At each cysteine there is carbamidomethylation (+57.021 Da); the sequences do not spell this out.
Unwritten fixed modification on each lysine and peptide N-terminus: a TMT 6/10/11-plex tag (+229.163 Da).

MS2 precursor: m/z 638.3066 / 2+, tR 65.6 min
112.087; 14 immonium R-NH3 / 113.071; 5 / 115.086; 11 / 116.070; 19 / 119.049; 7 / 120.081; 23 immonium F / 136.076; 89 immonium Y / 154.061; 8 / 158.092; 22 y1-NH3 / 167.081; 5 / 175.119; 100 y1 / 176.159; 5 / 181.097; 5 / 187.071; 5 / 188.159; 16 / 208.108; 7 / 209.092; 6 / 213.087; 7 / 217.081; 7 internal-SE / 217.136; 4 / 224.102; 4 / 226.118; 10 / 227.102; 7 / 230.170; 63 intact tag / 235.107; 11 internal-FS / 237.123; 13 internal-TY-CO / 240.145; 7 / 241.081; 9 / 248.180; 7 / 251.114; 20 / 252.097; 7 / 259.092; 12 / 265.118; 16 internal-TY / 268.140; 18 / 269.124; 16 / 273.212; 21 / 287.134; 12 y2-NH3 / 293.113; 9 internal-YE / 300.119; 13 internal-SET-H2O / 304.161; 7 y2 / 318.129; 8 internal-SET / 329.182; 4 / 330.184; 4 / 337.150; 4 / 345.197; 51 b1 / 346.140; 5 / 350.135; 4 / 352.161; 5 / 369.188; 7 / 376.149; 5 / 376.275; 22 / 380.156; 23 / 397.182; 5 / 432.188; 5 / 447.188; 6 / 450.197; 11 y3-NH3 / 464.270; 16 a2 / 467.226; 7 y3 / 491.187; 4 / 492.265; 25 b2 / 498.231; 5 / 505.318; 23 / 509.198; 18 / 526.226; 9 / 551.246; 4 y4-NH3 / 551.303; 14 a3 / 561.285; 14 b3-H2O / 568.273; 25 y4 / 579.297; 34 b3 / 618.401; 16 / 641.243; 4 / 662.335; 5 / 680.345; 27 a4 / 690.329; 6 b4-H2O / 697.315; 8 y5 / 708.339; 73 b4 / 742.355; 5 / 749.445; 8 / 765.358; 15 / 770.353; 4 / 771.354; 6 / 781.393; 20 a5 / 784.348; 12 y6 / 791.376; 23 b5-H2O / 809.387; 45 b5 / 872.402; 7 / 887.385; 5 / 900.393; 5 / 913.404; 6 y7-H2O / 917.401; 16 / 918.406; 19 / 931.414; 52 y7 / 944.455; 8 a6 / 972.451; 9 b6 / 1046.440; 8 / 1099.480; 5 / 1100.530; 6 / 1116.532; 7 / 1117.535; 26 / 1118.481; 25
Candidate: DFSETYER
Estimated confidence: 99%
Next best: none found
Mods: only the fixed ones; Chemical formula: C53[13C]4H83N12[15N]O20; Observed mass: 1274.599 Da; Order not shown by the fragments: none

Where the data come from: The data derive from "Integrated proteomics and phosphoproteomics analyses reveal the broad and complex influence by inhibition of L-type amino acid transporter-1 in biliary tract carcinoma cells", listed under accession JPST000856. Species: Homo sapiens. The sample: strain: KKU-100; material: biliary tract cancer cells; extract: whole proteome. The digesting enzyme was trypsin. Instrument = Q Exactive.